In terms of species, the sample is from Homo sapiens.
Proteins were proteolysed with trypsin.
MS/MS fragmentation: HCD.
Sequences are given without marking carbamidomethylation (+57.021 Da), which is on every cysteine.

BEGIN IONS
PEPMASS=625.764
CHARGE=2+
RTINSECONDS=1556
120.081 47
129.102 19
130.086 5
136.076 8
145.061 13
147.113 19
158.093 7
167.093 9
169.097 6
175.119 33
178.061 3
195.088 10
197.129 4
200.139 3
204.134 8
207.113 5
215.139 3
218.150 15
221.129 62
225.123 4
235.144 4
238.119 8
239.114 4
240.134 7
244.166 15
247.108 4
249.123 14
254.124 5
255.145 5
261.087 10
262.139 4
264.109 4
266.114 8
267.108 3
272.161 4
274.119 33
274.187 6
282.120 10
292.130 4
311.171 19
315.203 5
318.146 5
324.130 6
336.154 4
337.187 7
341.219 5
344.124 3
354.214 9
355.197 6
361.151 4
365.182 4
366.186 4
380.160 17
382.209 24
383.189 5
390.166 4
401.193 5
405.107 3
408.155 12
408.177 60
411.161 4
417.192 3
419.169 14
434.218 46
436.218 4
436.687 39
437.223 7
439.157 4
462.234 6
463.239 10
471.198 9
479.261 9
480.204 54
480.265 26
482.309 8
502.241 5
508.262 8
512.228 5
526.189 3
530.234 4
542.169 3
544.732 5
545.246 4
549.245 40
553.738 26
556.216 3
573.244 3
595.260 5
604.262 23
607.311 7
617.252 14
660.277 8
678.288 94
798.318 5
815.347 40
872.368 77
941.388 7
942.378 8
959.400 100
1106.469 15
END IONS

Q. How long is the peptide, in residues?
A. It contains 10 residues.

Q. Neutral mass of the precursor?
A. Computed: 1249.513 Da. Method: (m/z − 1.00728) × 2.

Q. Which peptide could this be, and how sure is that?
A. (+43.01)-TFSGHEDCVR 99%

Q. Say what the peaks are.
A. y1 175.119 | y2 274.187 | y3 434.218 | y4 549.245 | y5 678.288 | y6 815.347 | y6 2+ 408.177 | y7 872.368 | y7 2+ 436.687 | y8 959.400 | y8 2+ 480.204 | y9 1106.469 | y9 2+ 553.738 | b1 145.061 | b2 292.130 | b5 573.244 | y1-NH3 158.093 | y3-NH3 417.192 | y5-H2O 660.277 | y6-NH3 798.318 | y8-H2O 941.388 | y8-NH3 942.378 | y8-H2O 2+ 471.198 | y9-H2O 2+ 544.732 | b2-H2O 274.119 | b3-H2O 361.151 | a5 545.246 | precursor-NH3 2+ 617.252 | int GH-CO 167.093 | int GH 195.088 | int HE-CO 239.114 | int SGH-H2O 264.109 | int HE 267.108 | int SGH 282.120 | int GHE 324.130 | int EDC 405.107 | int SGHE 411.161 | int GHED 439.157 | int HEDC 542.169 | imm. F 120.081

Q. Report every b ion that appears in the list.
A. b1, b2 and b5.